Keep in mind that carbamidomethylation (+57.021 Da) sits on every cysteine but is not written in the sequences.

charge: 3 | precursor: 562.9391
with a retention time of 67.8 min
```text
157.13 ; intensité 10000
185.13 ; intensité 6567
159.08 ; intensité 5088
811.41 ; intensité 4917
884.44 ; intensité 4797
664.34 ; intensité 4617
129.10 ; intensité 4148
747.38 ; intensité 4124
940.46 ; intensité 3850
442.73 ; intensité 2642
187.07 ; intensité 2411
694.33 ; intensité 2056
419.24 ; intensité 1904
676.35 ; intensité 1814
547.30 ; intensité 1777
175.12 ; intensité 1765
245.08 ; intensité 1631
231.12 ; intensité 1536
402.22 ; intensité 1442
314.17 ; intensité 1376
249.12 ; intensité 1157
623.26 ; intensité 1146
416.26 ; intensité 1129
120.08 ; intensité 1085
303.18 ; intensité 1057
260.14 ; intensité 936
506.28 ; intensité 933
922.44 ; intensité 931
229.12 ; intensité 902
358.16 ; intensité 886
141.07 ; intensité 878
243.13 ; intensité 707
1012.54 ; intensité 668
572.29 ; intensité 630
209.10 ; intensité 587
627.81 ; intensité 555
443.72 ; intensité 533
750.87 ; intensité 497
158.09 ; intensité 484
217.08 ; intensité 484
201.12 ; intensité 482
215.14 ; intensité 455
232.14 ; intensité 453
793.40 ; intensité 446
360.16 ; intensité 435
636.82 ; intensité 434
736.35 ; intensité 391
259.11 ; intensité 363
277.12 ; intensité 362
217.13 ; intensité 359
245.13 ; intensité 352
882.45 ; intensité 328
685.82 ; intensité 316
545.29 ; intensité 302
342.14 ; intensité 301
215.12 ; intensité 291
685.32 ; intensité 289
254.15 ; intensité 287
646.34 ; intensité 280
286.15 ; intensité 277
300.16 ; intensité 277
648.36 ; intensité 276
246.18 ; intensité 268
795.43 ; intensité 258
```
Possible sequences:
- DAIDEMKHAEMLAGR (confident)
PTMs: none | Molecular formula: C69H115N21O24S2 | Calculated mass: 1685.7865 Da | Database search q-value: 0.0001 | Measured neutral mass: 1685.795 Da | Order taken from the database: D1-A2
Peaks accounted for: 158.09 y1-NH3; 159.08 a2; 175.12 y1; 187.07 b2; 215.12 y2-NH3; 232.14 y2; 286.15 y3-NH3; 300.16 b3; 303.18 y3; 358.16 int(IDE); 416.26 y4; 442.73 y8 2+; 547.30 y5; 572.29 y10 2+; 627.81 y11-H2O 2+; 636.82 y11 2+; 676.35 y6; 685.32 y12-H2O 2+; 685.82 y12-NH3 2+; 694.33 y12 2+; 747.38 y7; 750.87 y13 2+; 884.44 y8; 1012.54 y9
Further peaks fit a co-eluting peptide: ALEFTGSPFR/2 at m/z 562.79, with 185.13 b2; 314.17 b3; 419.24 y3; 506.28 y4; 664.34 y6; 811.41 y7; 940.46 y8

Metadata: Organisms in this study: Candidatus Kuenenia stuttgartensis and Candidatus Brocadia sapporoensis. Proteolytic enzyme: trypsin. MS instrument: Q Exactive | fragmentation: HCD.